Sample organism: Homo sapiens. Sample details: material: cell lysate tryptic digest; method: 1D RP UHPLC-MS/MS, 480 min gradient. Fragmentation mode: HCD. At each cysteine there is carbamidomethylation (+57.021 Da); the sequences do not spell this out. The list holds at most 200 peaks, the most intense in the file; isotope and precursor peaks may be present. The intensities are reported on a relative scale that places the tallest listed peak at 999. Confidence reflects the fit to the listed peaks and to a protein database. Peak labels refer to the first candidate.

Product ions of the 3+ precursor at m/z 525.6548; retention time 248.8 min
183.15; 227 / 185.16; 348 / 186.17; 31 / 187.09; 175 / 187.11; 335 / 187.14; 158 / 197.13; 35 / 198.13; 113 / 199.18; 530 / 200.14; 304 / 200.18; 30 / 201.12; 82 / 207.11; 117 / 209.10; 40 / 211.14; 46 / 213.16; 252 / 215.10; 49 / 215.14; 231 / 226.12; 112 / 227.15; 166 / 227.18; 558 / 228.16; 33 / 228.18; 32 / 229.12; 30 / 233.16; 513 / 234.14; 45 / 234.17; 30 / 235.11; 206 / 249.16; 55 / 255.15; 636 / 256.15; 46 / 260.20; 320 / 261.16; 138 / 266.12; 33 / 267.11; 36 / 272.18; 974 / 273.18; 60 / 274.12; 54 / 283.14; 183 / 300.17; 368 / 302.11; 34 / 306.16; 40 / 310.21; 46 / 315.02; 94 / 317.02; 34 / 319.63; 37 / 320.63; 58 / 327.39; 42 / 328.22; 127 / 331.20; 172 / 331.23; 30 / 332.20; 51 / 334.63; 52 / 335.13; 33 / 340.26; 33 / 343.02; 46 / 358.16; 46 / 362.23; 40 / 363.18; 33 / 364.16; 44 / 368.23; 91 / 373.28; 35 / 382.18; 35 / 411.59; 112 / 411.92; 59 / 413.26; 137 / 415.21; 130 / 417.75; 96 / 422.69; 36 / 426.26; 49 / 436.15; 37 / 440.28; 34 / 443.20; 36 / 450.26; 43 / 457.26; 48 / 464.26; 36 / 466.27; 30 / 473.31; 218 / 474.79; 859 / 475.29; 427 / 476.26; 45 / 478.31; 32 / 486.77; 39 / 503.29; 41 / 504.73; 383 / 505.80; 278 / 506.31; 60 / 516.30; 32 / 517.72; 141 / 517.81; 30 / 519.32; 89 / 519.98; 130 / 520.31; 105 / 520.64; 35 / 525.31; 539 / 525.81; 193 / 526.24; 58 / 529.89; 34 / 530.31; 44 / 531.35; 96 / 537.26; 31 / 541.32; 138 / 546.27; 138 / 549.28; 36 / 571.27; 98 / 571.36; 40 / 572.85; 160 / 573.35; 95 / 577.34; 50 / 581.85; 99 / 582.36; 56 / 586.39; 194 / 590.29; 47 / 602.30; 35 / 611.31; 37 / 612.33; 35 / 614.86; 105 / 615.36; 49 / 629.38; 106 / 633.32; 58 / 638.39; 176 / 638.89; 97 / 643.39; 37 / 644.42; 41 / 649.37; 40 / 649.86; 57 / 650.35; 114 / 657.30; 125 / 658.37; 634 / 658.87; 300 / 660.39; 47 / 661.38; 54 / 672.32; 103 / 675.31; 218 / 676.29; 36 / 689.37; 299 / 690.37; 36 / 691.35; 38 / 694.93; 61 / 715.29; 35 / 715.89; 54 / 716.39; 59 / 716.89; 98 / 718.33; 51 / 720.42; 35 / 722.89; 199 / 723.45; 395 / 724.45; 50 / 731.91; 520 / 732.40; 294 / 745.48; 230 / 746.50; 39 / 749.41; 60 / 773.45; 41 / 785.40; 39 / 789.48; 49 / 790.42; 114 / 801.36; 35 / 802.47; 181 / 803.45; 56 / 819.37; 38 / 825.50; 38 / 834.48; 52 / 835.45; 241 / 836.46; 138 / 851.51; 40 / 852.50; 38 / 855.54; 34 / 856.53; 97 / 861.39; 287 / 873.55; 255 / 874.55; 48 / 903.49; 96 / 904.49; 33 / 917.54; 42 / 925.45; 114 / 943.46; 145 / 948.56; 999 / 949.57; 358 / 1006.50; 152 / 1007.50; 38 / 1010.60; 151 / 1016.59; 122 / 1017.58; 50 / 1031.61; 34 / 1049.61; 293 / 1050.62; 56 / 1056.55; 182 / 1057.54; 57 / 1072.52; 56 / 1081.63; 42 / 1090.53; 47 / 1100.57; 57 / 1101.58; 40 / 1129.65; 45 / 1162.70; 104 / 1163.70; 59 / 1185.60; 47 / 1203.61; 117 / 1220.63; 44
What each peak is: 260.20 y2+, 473.31 y4+, 586.39 y5+, 723.45 y6+, 362.23 y6++, 851.51 y7+, 426.26 y7++, 948.56 y8+, 474.79 y8++, 1049.61 y9+, 1162.70 y10+, 581.85 y10++, 638.39 y11++, 694.93 y12++, 300.17 b2+, 413.26 b3+, 852.50 b7+, 658.37 b11++, 417.75 y7-NH3++, 466.27 y8-NH3++, 1031.61 y9-H2O+, 516.30 y9-H2O++, 572.85 y10-H2O++, 629.38 y11-H2O++, 834.48 b7-H2O+, 486.77 b8-NH3++, 649.37 b11-H2O++, 649.86 b11-NH3++, 272.18 a2+, 519.98 prec-NH3+++, 310.21 internal LLT-H2O, 328.22 internal LLT, 340.26 internal LLL, 363.18 internal PQH, 464.26 internal HLNV, 476.26 internal PQHL, 689.37 internal PQHLNV, 273.18 a2+ 13C, 475.29 y8++ 13C, 520.31 prec-NH3+++ 13C, 520.64 prec-NH3+++ 13C2, 573.35 y10-H2O++ 13C, 638.89 y11++ 13C, 658.87 b11++ 13C, 690.37 internal PQHLNV 13C, 724.45 y6+ 13C, 949.57 y8+ 13C, 1050.62 y9+ 13C, 1163.70 y10+ 13C
Sequence: WLLLTPQHLNVIK
Estimated confidence: very high, 99%
Precursor error: +5.2 ppm
Cleavages seen: 10 of 12
From protein: Nischarin (NISCH, Q9Y2I1)
Protein's organism: Homo sapiens
Precursor neutral mass: 1573.943 Da
Residues whose order the peaks leave open: N10-V11, I12-K13